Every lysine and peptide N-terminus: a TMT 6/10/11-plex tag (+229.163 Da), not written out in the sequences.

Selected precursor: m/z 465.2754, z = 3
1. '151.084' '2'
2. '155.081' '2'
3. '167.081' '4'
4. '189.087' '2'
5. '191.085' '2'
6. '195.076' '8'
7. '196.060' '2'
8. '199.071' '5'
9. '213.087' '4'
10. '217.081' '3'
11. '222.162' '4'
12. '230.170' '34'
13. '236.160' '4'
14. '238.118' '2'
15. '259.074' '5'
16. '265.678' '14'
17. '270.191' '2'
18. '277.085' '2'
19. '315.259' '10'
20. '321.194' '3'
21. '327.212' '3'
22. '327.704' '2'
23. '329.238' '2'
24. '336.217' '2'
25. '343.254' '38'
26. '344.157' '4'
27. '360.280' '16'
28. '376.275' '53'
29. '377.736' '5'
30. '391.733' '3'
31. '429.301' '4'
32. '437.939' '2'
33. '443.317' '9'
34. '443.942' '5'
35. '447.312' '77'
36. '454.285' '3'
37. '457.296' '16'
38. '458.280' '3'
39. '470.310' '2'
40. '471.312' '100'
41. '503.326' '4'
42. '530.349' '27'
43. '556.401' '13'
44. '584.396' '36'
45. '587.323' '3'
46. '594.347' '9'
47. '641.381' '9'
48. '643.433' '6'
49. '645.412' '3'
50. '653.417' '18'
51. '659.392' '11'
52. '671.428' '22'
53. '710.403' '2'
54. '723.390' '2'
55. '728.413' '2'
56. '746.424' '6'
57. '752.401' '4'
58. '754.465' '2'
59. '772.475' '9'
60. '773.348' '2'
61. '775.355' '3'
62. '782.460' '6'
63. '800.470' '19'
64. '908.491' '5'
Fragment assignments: y1+ = 376.275; y2+ = 447.312; y3+ = 594.347; y4+ = 723.390; b1+ = 343.254; b2+ = 471.312; b3+ = 584.396; b4+ = 671.428; b5+ = 800.470; y2-H2O+ = 429.301; y3-CH4SO+ = 530.349; y4-CH4SO+ = 659.392; y5-CH4SO+ = 746.424; b2-NH3+ = 454.285; b4-H2O+ = 653.417; b5-H2O+ = 782.460; a1+ = 315.259; a2+ = 443.317; a3+ = 556.401; a4+ = 643.433; a5+ = 772.475; parent-CH4SO+++ = 443.942; internal SE-CO = 189.087; internal SE-H2O = 199.071; internal SE = 217.081; internal EM(ox)-H2O = 259.074; internal EM(ox) = 277.085; intact tag = 230.170
Top candidate: LQLSEM(ox)AK (99%)
Modified residues: oxidation on M6
Elemental formula: C55[13C]8H110N12[15N]2O18S
Monoisotopic mass: 1392.8052 Da
Precursor mass error: -0.6 ppm
Intensity explained: 78%
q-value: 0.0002
Protein match: Calbindin-32 (Cbp53E, P41044)
Species: Drosophila melanogaster
Observed mass: 1392.804 Da
Stretches of unproven order: none

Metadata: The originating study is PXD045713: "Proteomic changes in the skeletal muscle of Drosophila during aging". The biological source of the sample is Drosophila melanogaster. Conditions of this sample: run type: fraction series; strain: w1118; material: thorax (skeletal muscle), male; mixed conditions: age 1 week and 8 weeks; fraction: 1. Protease: trypsin. The fragmentation method was HCD, and the measurements were made on Orbitrap Fusion.